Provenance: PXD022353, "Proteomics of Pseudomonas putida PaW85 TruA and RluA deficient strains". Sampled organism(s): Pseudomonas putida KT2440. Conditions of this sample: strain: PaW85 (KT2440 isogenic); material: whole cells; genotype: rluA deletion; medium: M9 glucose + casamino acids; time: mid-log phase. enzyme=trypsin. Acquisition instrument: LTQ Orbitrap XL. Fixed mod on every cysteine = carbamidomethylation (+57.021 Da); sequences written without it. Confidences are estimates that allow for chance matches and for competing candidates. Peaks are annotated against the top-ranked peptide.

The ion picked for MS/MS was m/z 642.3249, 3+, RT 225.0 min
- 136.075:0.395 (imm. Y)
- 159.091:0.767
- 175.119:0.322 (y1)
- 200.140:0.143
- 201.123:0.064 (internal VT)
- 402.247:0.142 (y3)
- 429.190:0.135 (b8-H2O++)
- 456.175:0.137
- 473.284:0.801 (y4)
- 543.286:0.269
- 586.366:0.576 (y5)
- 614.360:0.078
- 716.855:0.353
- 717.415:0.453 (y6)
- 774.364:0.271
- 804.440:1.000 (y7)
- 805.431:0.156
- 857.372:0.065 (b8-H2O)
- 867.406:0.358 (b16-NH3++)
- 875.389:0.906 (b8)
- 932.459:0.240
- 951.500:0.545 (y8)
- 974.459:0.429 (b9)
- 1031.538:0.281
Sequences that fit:
1. HSYVTGTEVFSMLANLR - almost certain, 99%
Modified residues: none; Chemical formula: C85H133N23O26S; Error: +0.8 ppm; Matched intensity: 70%; Cleavages seen: 8 of 16; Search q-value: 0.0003; Precursor neutral mass: 1923.953 Da; Residues whose order the peaks leave open: H1-E8, N15-L16